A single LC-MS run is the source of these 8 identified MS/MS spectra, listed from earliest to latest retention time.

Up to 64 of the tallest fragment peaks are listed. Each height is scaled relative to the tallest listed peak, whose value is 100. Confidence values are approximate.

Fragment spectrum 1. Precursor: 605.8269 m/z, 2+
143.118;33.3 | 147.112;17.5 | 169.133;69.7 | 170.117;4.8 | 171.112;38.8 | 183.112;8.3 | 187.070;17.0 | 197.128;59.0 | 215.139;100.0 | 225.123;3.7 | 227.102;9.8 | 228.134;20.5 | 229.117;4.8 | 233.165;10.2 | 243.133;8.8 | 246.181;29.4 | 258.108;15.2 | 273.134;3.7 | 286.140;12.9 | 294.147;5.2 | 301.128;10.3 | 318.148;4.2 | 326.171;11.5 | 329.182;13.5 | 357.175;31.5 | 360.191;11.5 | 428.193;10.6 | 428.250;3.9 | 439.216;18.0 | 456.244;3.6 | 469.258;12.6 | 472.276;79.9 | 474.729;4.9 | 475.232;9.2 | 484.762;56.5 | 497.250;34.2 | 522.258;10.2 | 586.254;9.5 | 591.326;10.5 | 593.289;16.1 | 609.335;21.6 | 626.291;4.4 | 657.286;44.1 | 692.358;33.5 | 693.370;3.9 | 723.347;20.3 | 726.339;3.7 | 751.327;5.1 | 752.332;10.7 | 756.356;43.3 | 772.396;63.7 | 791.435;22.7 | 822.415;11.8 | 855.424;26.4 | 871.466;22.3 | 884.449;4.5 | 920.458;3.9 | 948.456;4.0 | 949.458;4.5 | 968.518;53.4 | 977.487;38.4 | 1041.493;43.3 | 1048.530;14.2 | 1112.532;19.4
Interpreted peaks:
ion	m/z
y1	147.112
a2	215.139
b2-H2O	225.123
b2	243.133
y2	246.181
internal PEV	326.171
internal PVY	360.191
y4	472.276
y8++	484.762
internal PVYH	497.250
y5-H2O	591.326
y5	609.335
internal PVYHPE	723.347
y6	772.396
y7	871.466
y8	968.518
Assignment: EIPVYHPEVK
Confidence in the match: 99%
Alternatives: -

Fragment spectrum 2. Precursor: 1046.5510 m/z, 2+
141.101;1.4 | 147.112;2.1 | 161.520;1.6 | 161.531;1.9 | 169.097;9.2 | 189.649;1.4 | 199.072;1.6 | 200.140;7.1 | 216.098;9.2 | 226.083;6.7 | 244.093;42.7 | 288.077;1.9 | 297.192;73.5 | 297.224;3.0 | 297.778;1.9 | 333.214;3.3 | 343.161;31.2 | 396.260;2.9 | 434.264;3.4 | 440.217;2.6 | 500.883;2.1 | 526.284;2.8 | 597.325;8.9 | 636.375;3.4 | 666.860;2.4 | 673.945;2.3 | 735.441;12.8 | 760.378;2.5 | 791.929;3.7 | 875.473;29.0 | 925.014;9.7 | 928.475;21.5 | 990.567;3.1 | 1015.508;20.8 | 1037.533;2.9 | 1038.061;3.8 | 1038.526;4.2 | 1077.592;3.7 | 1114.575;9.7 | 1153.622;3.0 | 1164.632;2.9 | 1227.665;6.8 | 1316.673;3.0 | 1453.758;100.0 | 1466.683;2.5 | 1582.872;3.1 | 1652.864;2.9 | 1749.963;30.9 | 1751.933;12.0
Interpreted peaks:
ion	m/z
internal PA-CO	141.101
y1	147.112
internal PA	169.097
internal AK	200.140
a2	216.098
b2-H2O	226.083
b2	244.093
internal PAK	297.192
y3	333.214
b3	343.161
internal VPAK	396.260
y4	434.264
b4	440.217
internal PELVS	526.284
y5	597.325
internal PAKPEL	636.375
b13++	666.860
y6	760.378
y16++	875.473
y17++	925.014
y8	928.475
y9	1015.508
p-H2O++	1037.533
b10	1077.592
y10	1114.575
b11	1164.632
y11	1227.665
y13	1453.758
y15	1652.864
y16	1749.963
Assignment: NEVPAKPELVSPAYYTSVK
Confidence in the match: 99%
Alternatives: -

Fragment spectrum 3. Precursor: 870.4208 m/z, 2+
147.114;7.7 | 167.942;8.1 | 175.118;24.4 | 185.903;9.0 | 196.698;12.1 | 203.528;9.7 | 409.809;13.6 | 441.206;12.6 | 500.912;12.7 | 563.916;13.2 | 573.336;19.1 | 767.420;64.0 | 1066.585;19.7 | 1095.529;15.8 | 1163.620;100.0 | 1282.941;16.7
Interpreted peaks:
ion	m/z
y1	175.118
y5	573.336
y7	767.420
y9	1066.585
y10	1163.620
Assignment: SGETDSPWLGHAVLDR
Confidence in the match: 90%
Alternatives: -

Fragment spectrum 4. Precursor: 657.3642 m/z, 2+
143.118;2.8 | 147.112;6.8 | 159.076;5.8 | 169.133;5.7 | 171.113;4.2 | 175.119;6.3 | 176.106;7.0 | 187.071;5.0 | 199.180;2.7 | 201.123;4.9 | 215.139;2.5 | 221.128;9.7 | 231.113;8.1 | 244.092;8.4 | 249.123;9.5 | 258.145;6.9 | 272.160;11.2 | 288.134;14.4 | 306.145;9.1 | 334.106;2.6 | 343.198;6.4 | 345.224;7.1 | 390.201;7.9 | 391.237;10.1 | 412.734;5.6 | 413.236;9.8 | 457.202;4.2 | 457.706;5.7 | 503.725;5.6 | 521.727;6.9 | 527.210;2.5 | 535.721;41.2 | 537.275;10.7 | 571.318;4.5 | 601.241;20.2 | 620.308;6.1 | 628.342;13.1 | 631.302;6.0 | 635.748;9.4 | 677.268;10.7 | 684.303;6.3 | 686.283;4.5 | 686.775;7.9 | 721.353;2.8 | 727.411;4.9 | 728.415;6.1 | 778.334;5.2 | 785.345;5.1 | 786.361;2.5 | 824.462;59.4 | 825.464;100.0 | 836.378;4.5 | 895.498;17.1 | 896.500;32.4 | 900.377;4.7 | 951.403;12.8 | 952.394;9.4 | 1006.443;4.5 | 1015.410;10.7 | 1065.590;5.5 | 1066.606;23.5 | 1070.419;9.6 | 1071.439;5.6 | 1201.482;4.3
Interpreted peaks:
ion	m/z
y1	175.119
a2	221.128
b2-H2O	231.113
b2	249.123
internal TGL	272.160
b3-H2O	288.134
b3	306.145
internal TGLA	343.198
y3	345.224
y8++	412.734
y5	571.318
y6	628.342
y7	727.411
y8	824.462
y9	895.498
Assignment: FTGLAPVGPEGLR
Confidence in the match: 99%
Alternatives: -

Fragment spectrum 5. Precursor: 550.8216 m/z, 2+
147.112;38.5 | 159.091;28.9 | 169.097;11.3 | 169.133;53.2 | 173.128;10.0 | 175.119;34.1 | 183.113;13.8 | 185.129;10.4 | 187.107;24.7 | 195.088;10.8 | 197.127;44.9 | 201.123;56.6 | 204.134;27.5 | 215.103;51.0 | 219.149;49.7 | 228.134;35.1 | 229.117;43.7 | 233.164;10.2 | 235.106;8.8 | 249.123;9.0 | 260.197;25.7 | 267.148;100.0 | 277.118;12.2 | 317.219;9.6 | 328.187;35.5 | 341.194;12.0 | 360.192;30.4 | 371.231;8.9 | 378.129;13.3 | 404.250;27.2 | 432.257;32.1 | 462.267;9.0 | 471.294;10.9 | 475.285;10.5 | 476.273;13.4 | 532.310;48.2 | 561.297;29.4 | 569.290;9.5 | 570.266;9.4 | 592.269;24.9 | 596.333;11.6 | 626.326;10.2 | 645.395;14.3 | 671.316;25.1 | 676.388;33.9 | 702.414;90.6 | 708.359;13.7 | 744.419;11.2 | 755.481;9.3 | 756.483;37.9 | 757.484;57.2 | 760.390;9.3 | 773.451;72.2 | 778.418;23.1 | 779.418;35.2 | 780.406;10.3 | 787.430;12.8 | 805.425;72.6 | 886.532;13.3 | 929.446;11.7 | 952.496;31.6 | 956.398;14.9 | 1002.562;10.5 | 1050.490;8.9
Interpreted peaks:
ion	m/z
y1	147.112
a2	187.107
y2	204.134
b2	215.103
internal GLG	228.134
y3	317.219
b3	328.187
y4	404.250
y5	475.285
y6	532.310
y7	645.395
y8	702.414
y9	773.451
y10	886.532
Assignment: VDLAGLGASLGK
Confidence in the match: 99%
Alternatives: -

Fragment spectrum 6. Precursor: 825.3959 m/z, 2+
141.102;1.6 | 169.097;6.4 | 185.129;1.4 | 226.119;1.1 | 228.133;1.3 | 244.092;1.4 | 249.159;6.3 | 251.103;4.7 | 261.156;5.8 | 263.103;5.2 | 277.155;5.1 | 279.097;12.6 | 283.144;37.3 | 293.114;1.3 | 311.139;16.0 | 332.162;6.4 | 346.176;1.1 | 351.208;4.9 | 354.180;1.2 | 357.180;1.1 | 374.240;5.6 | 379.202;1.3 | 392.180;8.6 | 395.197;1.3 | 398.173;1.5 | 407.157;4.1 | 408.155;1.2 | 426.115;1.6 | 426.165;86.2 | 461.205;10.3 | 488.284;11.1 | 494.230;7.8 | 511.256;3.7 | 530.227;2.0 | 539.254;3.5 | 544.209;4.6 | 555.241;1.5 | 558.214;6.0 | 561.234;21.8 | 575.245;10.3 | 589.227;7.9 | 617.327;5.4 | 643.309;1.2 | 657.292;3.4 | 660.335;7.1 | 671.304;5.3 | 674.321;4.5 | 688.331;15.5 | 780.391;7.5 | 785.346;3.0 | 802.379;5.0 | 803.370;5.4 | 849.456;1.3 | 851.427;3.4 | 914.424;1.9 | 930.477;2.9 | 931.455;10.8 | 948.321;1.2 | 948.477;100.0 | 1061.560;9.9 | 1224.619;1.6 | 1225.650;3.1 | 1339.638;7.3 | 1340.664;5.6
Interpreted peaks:
ion	m/z
internal PA-CO	141.102
internal PA	169.097
internal NL	228.133
internal EN	244.092
internal YI-CO	249.159
internal DY-CO	251.103
y2	261.156
internal FD	263.103
internal YI	277.155
internal DY	279.097
a2	283.144
internal YE	293.114
b2	311.139
internal PAY	332.162
internal ENL	357.180
y3	374.240
internal DYI	392.180
a3	398.173
internal YEN	407.157
b3-H2O	408.155
b3	426.165
internal PAYE	461.205
y4	488.284
internal FDYI	539.254
a4	561.234
internal PAYEN	575.245
b4	589.227
y5	617.327
internal PAYENL	688.331
y6	780.391
y7	851.427
y8-H2O	930.477
y8-NH3	931.455
y8	948.477
y9	1061.560
y10	1224.619
y11	1339.638
Assignment: YFDYIPAYENLNK
Confidence in the match: 99%
Alternatives: -

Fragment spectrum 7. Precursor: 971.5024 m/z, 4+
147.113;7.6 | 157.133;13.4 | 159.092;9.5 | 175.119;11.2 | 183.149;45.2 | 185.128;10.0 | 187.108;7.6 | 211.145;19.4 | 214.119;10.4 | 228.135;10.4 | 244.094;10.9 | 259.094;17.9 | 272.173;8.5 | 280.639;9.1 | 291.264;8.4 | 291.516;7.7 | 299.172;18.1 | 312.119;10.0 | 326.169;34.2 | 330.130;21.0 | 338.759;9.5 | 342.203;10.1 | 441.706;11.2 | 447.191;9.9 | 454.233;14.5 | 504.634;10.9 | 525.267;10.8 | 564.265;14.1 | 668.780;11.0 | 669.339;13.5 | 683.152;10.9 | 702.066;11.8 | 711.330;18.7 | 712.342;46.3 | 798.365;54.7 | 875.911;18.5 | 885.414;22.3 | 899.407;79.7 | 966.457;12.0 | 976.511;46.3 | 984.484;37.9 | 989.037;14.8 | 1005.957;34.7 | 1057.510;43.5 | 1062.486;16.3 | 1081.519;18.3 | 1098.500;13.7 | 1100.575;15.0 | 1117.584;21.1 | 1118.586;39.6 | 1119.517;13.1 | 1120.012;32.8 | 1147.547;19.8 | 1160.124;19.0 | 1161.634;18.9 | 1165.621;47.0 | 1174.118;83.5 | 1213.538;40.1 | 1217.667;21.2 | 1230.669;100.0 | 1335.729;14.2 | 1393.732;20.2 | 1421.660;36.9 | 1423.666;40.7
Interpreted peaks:
ion	m/z
y1	147.113
a2	157.133
internal LP-CO	183.149
b2	185.128
internal VS	187.108
internal LP	211.145
internal NV	214.119
internal LN	228.135
internal DQ	244.094
b3	299.172
internal PID	326.169
internal PIDQ	454.233
internal PIDQA	525.267
y5	564.265
y6	711.330
y13++	712.342
y7	798.365
y8	899.407
y10	1098.500
b20++	1117.584
b21-NH3++	1165.621
b21++	1174.118
y11	1213.538
b22++	1230.669
b24++	1335.729
y13	1423.666
Assignment: ALNVSIDEFHDLVNQVRPVSLLPIDQATSFSNTDK
Confidence in the match: 90%
Alternatives: -

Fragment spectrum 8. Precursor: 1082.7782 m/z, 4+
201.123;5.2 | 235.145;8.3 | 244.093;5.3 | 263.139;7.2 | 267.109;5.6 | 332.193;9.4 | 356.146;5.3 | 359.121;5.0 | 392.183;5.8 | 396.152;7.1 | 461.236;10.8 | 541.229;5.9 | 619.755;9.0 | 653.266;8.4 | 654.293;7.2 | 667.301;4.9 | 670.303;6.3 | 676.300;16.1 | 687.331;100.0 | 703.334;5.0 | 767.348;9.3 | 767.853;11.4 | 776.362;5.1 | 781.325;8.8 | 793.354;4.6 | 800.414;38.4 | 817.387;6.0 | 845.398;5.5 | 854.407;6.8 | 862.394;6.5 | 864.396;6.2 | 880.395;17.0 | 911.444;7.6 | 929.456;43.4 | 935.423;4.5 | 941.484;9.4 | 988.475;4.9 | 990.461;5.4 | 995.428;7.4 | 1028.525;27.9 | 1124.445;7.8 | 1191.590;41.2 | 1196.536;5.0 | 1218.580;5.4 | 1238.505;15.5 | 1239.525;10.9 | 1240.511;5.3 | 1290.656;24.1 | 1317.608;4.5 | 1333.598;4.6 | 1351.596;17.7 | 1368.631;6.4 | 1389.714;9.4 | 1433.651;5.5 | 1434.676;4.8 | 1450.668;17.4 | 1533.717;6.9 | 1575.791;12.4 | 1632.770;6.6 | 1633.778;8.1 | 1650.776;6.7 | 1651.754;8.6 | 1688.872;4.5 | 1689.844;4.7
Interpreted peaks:
ion	m/z
internal VT	201.123
internal VY-CO	235.145
internal EN	244.093
internal VY	263.139
b2	267.109
y3	332.193
internal PEE	356.146
internal DEN	359.121
internal YVE	392.183
b3	396.152
y4	461.236
internal PEEGQ	541.229
b10++	619.755
b5	653.266
b11-H2O++	667.301
y6-NH3	670.303
b11++	676.300
y6	687.331
b13-H2O++	767.348
b13-H2O++ isotope	767.853
b13++	776.362
b6	781.325
y7	800.414
b14-NH3++	817.387
b15-H2O++	845.398
b15++	854.407
b7	880.395
y8-H2O	911.444
y8	929.456
b8	995.428
y9	1028.525
y10	1191.590
b10	1238.505
y11	1290.656
b11	1351.596
b24-NH3++	1368.631
y12	1389.714
b12	1450.668
y14	1575.791
b14-H2O	1632.770
b14-H2O isotope	1633.778
b14	1650.776
y15	1688.872
Assignment: EHEWAQVDENIVTVGITEFAQDQLGEVVYVELPEEGQK
Confidence in the match: 99%
Alternatives: -

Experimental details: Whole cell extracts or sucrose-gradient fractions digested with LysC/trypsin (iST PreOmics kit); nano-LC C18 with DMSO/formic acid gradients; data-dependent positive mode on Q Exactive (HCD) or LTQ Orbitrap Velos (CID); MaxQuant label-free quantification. Sample conditions: organism: Bdellovibrio bacteriovorus; material: cells; extract: whole cell extract; method: Q Exactive, HCD, 120 min gradient. The digest was prepared with trypsin. Fragmentation technique: HCD.